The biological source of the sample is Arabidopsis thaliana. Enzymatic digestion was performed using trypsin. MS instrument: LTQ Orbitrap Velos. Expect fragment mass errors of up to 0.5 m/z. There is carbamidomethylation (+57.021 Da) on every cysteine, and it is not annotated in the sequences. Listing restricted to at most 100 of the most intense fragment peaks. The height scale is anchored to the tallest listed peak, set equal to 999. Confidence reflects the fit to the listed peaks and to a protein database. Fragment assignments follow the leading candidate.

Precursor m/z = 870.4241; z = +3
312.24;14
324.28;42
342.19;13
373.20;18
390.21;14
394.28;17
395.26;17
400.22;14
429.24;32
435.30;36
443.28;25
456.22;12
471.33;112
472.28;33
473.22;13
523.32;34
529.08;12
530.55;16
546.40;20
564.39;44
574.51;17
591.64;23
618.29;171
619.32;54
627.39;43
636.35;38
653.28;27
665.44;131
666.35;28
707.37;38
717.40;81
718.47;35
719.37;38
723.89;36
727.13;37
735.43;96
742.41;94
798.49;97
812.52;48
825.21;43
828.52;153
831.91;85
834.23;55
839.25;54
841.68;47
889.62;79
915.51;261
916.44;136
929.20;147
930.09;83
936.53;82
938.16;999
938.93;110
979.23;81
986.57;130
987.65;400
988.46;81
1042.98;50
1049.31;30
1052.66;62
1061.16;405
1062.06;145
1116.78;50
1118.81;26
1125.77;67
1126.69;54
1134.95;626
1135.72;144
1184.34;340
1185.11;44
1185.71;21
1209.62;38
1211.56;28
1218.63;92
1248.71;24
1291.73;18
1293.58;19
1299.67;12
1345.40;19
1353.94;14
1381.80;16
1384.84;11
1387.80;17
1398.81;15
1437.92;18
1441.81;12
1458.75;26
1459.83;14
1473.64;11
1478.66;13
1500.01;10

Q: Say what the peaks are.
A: 324.28 is b(3)-H2O; 435.30 is y(3); 471.33 is b(4)-H2O; 472.28 is b(4)-H2O iso1; 564.39 is y(4); 636.35 is b(5); 665.44 is y(5); 666.35 is y(5) iso1; 717.40 is b(6)-H2O; 718.47 is b(6)-H2O iso1; 735.43 is b(6); 812.52 is b(13)++; 828.52 is y(6); 831.91 is y(13)++; 889.62 is y(14)++; 915.51 is y(7); 916.44 is y(7) iso1; 929.20 is y(15)-H2O++; 938.16 is y(15)++; 986.57 is y(8); 987.65 is y(16)++; 1061.16 is y(17)++; 1125.77 is y(18)-H2O++; 1134.95 is y(18)++; 1184.34 is y(19)++; 1248.71 is y(10); 1458.75 is b(12)-H2O; 1459.83 is b(12)-H2O iso1

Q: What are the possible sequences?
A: EIVFFVPDREEDFASYTEFLR, confident